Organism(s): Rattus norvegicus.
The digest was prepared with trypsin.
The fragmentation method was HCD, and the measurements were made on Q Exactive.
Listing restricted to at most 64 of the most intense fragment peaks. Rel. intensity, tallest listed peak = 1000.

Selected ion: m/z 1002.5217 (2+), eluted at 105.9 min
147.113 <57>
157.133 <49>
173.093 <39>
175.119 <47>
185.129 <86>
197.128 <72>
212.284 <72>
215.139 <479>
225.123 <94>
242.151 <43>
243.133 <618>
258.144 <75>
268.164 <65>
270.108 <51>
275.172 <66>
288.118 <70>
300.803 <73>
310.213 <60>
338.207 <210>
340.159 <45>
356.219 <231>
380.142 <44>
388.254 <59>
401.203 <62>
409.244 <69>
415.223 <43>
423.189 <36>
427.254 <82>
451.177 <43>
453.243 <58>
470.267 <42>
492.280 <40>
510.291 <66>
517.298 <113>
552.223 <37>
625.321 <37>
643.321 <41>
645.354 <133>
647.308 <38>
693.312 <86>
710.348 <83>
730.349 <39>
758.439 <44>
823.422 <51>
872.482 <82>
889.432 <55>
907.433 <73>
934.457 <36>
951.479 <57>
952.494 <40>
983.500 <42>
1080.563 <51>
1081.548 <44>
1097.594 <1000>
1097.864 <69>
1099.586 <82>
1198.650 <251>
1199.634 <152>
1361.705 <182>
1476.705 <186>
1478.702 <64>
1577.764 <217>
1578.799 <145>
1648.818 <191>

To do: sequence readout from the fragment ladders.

Precursor m/z 1002.5217 at 2+ works out to 2003.029 Da neutral mass.

y ladder (C-terminus first), start = water + proton (19.018):
y1 147.113: +128.095 = K
y2 275.172: +128.059 = Q
y3 388.254: +113.082 = L/I
y4 517.298: +129.044 = E
y5 645.354: +128.056 = Q
y6 758.439: +113.085 = L/I
y7 872.482: +114.043 = N
y9 1097.594: +225.112 = a gap that could be P + Q
y10 1198.650: +101.056 = T
y11 1361.705: +163.055 = Y
y13 1577.764: +216.059 = a gap that could be D + T, or E + S
y14 1648.818: +71.054 = A
From the last y ion to the intact peptide (MH+): 355.22 = residues not identified by this step

Stepping through the b ions from the N-terminus, beginning from a proton (1.007):
b2 243.133: +242.126 = a gap that could be E + L/I, or K + N
b3 356.219: +113.086 = L/I
b4 427.254: +71.035 = A
b6 643.321: +216.067 = a gap that could be D + T, or E + S
b8 907.433: +264.112 = a gap that could be T + Y

Putting the steps together: <242.126>LA<216.067>YT<225.112>NLQELQK. This is not a full sequence. Any L could be I.

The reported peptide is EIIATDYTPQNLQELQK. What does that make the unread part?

242.126: EI, 242.127 by calculation
216.067: TD, 216.075 by calculation
225.112: PQ, 225.111 by calculation
The peptide's calculated mass is 2003.021 Da.

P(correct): 99%
Matched peaks:
147.113 → y1
157.133 → int(IA-CO)
173.093 → int(AT)
185.129 → int(IA)
215.139 → a2
225.123 → b2-H2O
242.151 → int(LQ)
243.133 → b2
258.144 → y2-NH3
270.108 → int(ATD-H2O)
275.172 → y2
288.118 → int(ATD)
338.207 → b3-H2O
340.159 → int(PQN)
356.219 → b3
380.142 → int(TDY)
388.254 → y3
401.203 → int(IATD)
409.244 → b4-H2O
427.254 → b4
453.243 → int(PQNL)
510.291 → b5-H2O
517.298 → y4
625.321 → b6-H2O
643.321 → b6
645.354 → y5
710.348 → int(PQNLQE)
730.349 → y12-NH3^2
758.439 → y6
872.482 → y7
889.432 → b8-H2O
907.433 → b8
1080.563 → y9-NH3
1097.594 → y9
1198.650 → y10
1361.705 → y11
1577.764 → y13
1648.818 → y14